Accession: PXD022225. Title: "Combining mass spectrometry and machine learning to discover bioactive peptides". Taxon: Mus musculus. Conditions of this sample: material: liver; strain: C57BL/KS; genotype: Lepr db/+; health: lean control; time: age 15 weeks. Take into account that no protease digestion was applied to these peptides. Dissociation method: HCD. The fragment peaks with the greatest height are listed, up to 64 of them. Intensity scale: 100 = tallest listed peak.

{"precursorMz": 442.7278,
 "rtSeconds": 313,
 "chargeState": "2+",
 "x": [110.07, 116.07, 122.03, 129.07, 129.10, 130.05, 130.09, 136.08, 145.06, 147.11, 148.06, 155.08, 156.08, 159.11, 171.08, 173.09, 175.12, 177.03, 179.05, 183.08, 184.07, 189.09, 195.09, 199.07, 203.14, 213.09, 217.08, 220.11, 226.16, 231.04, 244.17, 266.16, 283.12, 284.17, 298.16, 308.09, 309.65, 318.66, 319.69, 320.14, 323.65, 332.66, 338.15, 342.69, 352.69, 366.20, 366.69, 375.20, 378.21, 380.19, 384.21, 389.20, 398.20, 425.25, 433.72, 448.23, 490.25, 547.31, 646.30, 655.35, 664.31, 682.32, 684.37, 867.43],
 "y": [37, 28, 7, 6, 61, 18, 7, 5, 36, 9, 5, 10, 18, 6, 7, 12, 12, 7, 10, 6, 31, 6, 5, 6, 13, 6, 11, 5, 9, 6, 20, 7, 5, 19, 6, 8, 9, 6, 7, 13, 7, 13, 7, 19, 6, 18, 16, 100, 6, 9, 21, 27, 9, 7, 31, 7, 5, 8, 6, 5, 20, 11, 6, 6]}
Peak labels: {"203.14": "y2 +IA", "547.31": "y5 +KSE", "684.37": "y6 +H", "342.69": "y6^2", "378.21": "y7^2 +A", "338.15": "b3 +EAH", "682.32": "b6 +KSE", "398.20": "b7^2 +I", "183.08": "b2-H2O", "320.14": "b3-H2O", "448.23": "b4-H2O", "664.31": "b6-H2O", "332.66": "b6-H2O^2", "389.20": "b7-H2O^2", "173.09": "a2", "433.72": "precursor-H2O^2", "110.07": "imm(H)"}
Candidates:
1) EAHKSEIA (prob. 0.99)
PTMs: none
Molecular formula: C37H61N11O14
Monoisotopic mass: 883.4399 Da
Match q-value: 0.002
Source protein: Albumin (Alb, P07724)
Protein's organism: Mus musculus
Order taken from the database: K4-E6